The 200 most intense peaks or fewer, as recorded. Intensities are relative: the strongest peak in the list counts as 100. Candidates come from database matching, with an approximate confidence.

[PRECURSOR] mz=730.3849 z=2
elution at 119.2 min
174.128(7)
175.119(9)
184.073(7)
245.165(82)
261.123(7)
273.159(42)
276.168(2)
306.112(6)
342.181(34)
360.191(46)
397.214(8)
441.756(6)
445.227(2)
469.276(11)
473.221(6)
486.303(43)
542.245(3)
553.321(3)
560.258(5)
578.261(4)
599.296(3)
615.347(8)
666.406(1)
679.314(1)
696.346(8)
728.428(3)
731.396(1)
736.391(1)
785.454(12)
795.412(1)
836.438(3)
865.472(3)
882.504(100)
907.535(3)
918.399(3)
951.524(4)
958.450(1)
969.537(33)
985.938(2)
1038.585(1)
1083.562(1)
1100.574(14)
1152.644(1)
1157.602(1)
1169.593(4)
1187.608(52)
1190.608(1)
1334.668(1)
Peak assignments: [(882.504, "y8"), (245.165, "a2"), (1187.608, "y11"), (360.191, "b3"), (486.303, "y4"), (273.159, "b2"), (342.181, "b3-H2O"), (969.537, "y9"), (1100.574, "y10"), (785.454, "y7"), (469.276, "y4-NH3"), (175.119, "y1"), (615.347, "y5"), (306.112, "internal SMS"), (473.221, "b4-H2O"), (441.756, "y8++"), (560.258, "b5-H2O"), (578.261, "b5"), (1169.593, "y11-H2O"), (951.524, "y9-H2O"), (865.472, "y8-NH3"), (728.428, "y6"), (276.168, "y2"), (1334.668, "y12")]
Possible peptides: {"[Delta:H(2)C(2)]-VFSMSPGLEPLTR": "good, 85%"}
Error: +0.8 ppm; Stretches of unproven order: P10-L11

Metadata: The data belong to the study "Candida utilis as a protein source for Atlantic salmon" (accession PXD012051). In terms of species, the sample is from Salmo salar. Experimental condition: material: blood plasma. Digestion enzyme: trypsin. Tandem mass spectra were obtained on Q Exactive.